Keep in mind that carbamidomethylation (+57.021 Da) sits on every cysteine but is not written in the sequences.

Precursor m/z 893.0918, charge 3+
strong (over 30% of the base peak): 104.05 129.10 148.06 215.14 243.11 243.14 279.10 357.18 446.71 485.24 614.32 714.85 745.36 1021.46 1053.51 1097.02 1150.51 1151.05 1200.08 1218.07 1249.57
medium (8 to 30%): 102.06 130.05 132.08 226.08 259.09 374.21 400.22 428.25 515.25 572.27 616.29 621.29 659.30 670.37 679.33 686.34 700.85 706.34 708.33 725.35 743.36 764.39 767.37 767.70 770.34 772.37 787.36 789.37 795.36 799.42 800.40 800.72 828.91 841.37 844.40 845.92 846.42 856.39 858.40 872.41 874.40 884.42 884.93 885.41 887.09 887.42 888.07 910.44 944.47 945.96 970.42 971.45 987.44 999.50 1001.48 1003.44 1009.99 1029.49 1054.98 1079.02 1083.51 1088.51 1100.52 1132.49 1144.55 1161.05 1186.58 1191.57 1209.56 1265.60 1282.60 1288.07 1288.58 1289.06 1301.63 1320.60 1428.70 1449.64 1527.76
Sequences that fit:
#1 LENQSSQAELKEAVEEPSSKDVME (prob. 99%)
Formula: C110H181N29O46S | Mass error: +3.7 ppm | Explained intensity: 77% | Cleavages seen: 21 of 23 | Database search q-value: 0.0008 | Taxon: Homo sapiens | Order not fixed by the main ion series: K20-V22
Peaks accounted for: imm(E) = 102.06, imm(M) = 104.05, y1-H2O = 130.05, y1 = 148.06, a2 = 215.14, internal-NQ = 243.11, b2 = 243.14, internal-EE = 259.09, y2 = 279.10, b3 = 357.18, internal-PSSK = 400.22, internal-KEAV = 428.25, y8^2 = 446.71, b4 = 485.24, internal-PSSKD = 515.25, b5 = 572.27, internal-PSSKDV = 614.32, y11-H2O^2 = 616.29, y5 = 621.29, b6 = 659.30, b12^2 = 679.33, b13-NH3^2 = 706.34, y6 = 708.33, b13^2 = 714.85, b14^2 = 764.39, b7-NH3 = 770.34, b7 = 787.36, y14^2 = 789.37, y7 = 795.36, b15^2 = 828.91, b8-NH3 = 841.37, y15^2 = 845.92, y15^2 13C = 846.42, b8 = 858.40, y8-H2O = 874.40, b16-H2O^2 = 884.42, b16-NH3^2 = 884.93, p-H2O^3 = 887.09, p-NH3^3 = 887.42, y16^2 = 910.44, y17^2 = 945.96, b9-NH3 = 970.42, b9 = 987.44, y18-NH3^2 = 1001.48, y9-H2O = 1003.44, y18^2 = 1009.99, y9 = 1021.46, y19^2 = 1053.51, b10-NH3 = 1083.51, y20-NH3^2 = 1088.51, y20^2 = 1097.02, b10 = 1100.52, y10-H2O = 1132.49, y10 = 1150.51, y21^2 = 1161.05, b22-NH3^2 = 1191.57, b22^2 = 1200.08, y22-NH3^2 = 1209.56, y22^2 = 1218.07, y11 = 1249.57, b23^2 = 1265.60, y23^2 = 1282.60, y12 = 1320.60, b13 = 1428.70, y13 = 1449.64, b14 = 1527.76

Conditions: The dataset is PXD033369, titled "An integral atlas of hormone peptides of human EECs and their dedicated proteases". The origin of the sample is Homo sapiens. Recorded for this sample: genotype: wild type. Data were acquired on peptides that had not been treated with a protease. Recorded on Orbitrap Exploris 480.